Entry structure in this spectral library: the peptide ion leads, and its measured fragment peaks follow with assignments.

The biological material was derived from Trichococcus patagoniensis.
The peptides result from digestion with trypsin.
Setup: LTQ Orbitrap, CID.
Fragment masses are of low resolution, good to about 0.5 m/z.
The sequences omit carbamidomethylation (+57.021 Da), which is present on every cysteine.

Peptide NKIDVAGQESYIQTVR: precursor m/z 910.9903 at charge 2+
mz[1180.35] = 100 <y10>
mz[1251.36] = 88 <y11>
mz[1252.39] = 73 <y11 M+1>
mz[1350.47] = 55 <y12>
mz[1181.38] = 55 <y10 M+1>
mz[641.28] = 50 <b6>
mz[1578.64] = 48 <y14>
mz[902.19] = 48 <prec-H2O++>
mz[1466.60] = 44 <y13 M+1>
mz[1465.70] = 41 <y13>
mz[893.26] = 38
mz[570.42] = 38 <b5>
mz[1465.00] = 35
mz[866.51] = 32 <y7>
mz[995.25] = 29 <y8>
mz[894.08] = 25
mz[1204.99] = 25
mz[826.31] = 23 <b8>
mz[955.19] = 22 <b9>
mz[902.82] = 21
mz[1579.48] = 20 <y14 M+1>
mz[616.34] = 20 <y5>
mz[1446.62] = 19 <b13>
mz[1318.28] = 19
mz[955.93] = 18
mz[1646.64] = 18 <b15>
mz[503.13] = 17 <y4>
mz[356.03] = 17 <b3>
mz[1123.40] = 17 <y9>
mz[536.83] = 17
mz[1351.75] = 16
mz[841.84] = 16
mz[1234.57] = 16 <y11-NH3>
mz[1124.44] = 15 <y9 M+1>
mz[471.20] = 13 <b4>
mz[1042.52] = 13 <b10>
mz[859.30] = 13
mz[875.40] = 12
mz[996.38] = 12 <y8 M+1>
mz[552.83] = 12
mz[571.42] = 11 <b5 M+1>
mz[853.75] = 10 <y15++>
mz[854.70] = 9
mz[1319.23] = 9
mz[839.98] = 9
mz[457.02] = 9
mz[867.42] = 8 <y7 M+1>
mz[1206.16] = 8
mz[861.36] = 8
mz[527.93] = 8
mz[535.51] = 8
mz[784.11] = 7
mz[322.24] = 7
mz[890.39] = 7
mz[1447.44] = 7 <b13 M+1>
mz[569.63] = 7
mz[1448.11] = 7
mz[1301.73] = 7 <b12-NH3>
mz[795.35] = 7
mz[642.20] = 7 <b6 M+1>
mz[779.95] = 7
mz[1163.46] = 7 <y10-NH3>
mz[1628.67] = 6 <b15-H2O>
mz[339.48] = 6
ID confidence: confident

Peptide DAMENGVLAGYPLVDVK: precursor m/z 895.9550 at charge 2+
mz[969.45] = 100
mz[851.01] = 62
mz[875.14] = 48
mz[961.38] = 46 <y9>
mz[1074.06] = 45
mz[670.31] = 45 <y6>
mz[1121.18] = 38 <b11>
mz[874.52] = 37
mz[1430.17] = 33
mz[936.56] = 31
mz[851.73] = 30
mz[935.89] = 23
mz[1074.67] = 23 <y10>
mz[912.31] = 22
mz[1206.14] = 22
mz[717.14] = 19 <b7>
mz[868.49] = 19
mz[1007.49] = 18
mz[1026.74] = 18
mz[1205.36] = 18
mz[1064.45] = 17
mz[833.45] = 17 <y7>
mz[913.04] = 17
mz[1002.84] = 16
mz[744.21] = 15
mz[830.23] = 15 <b8>
mz[957.97] = 14
mz[1644.35] = 13
mz[884.12] = 13
mz[1104.19] = 13
mz[700.14] = 12 <b7-NH3>
mz[817.81] = 11
mz[812.96] = 10
mz[1025.99] = 10
mz[956.91] = 10
mz[960.51] = 10
mz[812.07] = 10
mz[669.70] = 10
mz[869.28] = 9
mz[878.10] = 9
mz[699.22] = 9 <b7-H2O>
mz[751.69] = 9
mz[1120.44] = 9
mz[883.25] = 9 <b9-H2O>
mz[929.99] = 9
mz[1127.48] = 9
mz[1545.27] = 8
mz[1103.55] = 8
mz[361.16] = 8 <y3>
mz[876.25] = 8
mz[963.53] = 8
mz[867.12] = 8
mz[954.90] = 7
mz[855.84] = 7
mz[1331.24] = 7
mz[886.12] = 7
mz[772.26] = 7
mz[829.20] = 7 <y16-H2O++>
mz[771.33] = 6
mz[939.28] = 6
mz[968.62] = 6
mz[824.04] = 6
mz[816.81] = 6
mz[970.77] = 6
ID confidence: confident

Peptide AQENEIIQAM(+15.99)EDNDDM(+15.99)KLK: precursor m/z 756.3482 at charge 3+
mz[1034.58] = 100 <y17++>
mz[1035.40] = 45
mz[744.85] = 41
mz[970.54] = 34
mz[848.52] = 20 <y14++>
mz[735.39] = 18 <y12++>
mz[792.02] = 16 <y13++>
mz[738.52] = 10
mz[969.80] = 9 <y16++>
mz[913.09] = 8 <y15++>
mz[745.52] = 8
mz[1036.19] = 8
mz[729.70] = 8
mz[1090.47] = 7
mz[668.03] = 6
mz[1026.62] = 6
mz[739.62] = 6
mz[1002.66] = 6
mz[747.97] = 5
mz[747.14] = 5
mz[914.15] = 5
mz[727.00] = 5
mz[732.97] = 5
mz[849.27] = 5
mz[723.85] = 5
mz[628.56] = 4
mz[792.91] = 4
mz[1061.42] = 3
mz[1021.01] = 3
mz[712.46] = 3
mz[740.67] = 3
mz[610.36] = 3
mz[1025.87] = 3
mz[937.60] = 2
mz[1003.36] = 2
mz[685.33] = 2 <b6>
mz[484.45] = 2
mz[817.16] = 2
mz[648.38] = 2
mz[546.77] = 2
mz[334.96] = 2
mz[554.75] = 2
mz[1265.36] = 2
mz[671.42] = 2 <y11++>
mz[635.89] = 2
mz[684.60] = 2
mz[1043.49] = 2
mz[530.39] = 2
mz[1038.13] = 2
mz[997.32] = 2
mz[731.01] = 2
mz[938.57] = 2
mz[425.73] = 2
mz[1037.40] = 2
mz[736.35] = 2
mz[650.78] = 2
mz[880.33] = 2
mz[733.90] = 2
mz[1110.93] = 2
mz[241.45] = 2
mz[535.30] = 2
mz[1013.85] = 2
mz[797.84] = 1
mz[658.95] = 1
ID confidence: confident